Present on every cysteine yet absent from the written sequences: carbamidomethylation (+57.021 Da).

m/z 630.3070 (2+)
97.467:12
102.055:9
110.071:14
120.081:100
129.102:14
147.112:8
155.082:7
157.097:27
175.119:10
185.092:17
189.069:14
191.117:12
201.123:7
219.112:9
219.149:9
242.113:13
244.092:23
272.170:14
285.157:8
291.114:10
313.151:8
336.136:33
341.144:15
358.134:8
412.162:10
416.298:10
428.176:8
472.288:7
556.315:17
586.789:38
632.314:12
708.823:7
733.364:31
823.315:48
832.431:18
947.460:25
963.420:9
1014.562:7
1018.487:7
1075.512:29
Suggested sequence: SPGADVTCSLPR (99%)
Formula: C51H86N16O19S
Monoisotopic mass: 1258.5976 Da
Precursor error: +1.5 ppm
Explained intensity: 45%
Cleavages seen: 10 of 11
Protein: Autophagy-related protein 2 homolog B (ATG2B, Q96BY7)
Taxon: Homo sapiens
Observed mass: 1258.599 Da
Stretches of unproven order: S9-L10
Annotated peaks: 175.119 y1 +R | 272.170 y2 +P | 472.288 y4 +SL | 632.314 y5 +C | 733.364 y6 +T | 832.431 y7 +V | 947.460 y8 +D | 1018.487 y9 +A | 1075.512 y10 +G | 586.789 y11^2 +P | 185.092 b2 +SP | 242.113 b3 +G | 313.151 b4 +A | 428.176 b5 +D | 157.097 a2 | 285.157 a4 | 244.092 int(GAD) | 341.144 int(PGAD)

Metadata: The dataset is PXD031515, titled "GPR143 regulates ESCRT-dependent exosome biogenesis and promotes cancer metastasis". The sample is from Homo sapiens. The instrument used was Q Exactive.